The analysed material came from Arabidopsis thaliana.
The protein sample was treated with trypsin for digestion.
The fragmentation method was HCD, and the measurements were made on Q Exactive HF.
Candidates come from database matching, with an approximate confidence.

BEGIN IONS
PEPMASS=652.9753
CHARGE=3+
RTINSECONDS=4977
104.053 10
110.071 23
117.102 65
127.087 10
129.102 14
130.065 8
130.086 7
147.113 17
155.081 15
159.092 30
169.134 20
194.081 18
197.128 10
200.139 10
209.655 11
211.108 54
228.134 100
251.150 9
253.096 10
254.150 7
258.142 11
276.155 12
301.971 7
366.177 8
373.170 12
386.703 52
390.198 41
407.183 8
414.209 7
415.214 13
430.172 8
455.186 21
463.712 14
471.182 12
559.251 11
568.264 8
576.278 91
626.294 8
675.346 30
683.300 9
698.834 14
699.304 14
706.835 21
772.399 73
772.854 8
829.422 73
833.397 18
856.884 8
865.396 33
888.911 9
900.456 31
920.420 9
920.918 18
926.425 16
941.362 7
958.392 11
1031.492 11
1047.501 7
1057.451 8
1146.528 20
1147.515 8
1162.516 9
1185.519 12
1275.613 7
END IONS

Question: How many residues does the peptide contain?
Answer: 16 residues in total.

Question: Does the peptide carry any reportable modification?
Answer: Yes. What should be reported: oxidation on M4.

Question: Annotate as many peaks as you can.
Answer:
imm. M	104.053
imm. H	110.071
internal-GP-CO	127.087
y1-H2O	129.102
y1-NH3	130.086
y1	147.113
internal-GP	155.081
imm. W	159.092
internal-PV-CO	169.134
internal-PV	197.128
a2	200.139
b2-NH3	211.108
b2	228.134
internal-HI	251.150
internal-GPV	254.150
y2-H2O	258.142
y2	276.155
internal-HID	366.177
y3-NH3	373.170
y6^2	386.703
y3	390.198
y7^2	415.214
internal-WNE	430.172
b7^2	463.712
internal-WM[Oxidation]H	471.182
y4-NH3	559.251
y4	576.278
internal-PVWNE	626.294
y5	675.346
y12^2	698.834
y6	772.399
y7	829.422
y14-CH4SO^2	833.397
y14-NH3^2	856.884
y14^2	865.396
y8	900.456
y15-H2O^2	920.420
y15-NH3^2	920.918
b7	926.425
y9	1031.492
b8	1057.451
y10	1146.528
b10	1185.519

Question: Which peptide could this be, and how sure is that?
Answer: VQWM[Oxidation]HIDMAGPVWNEK (0.98)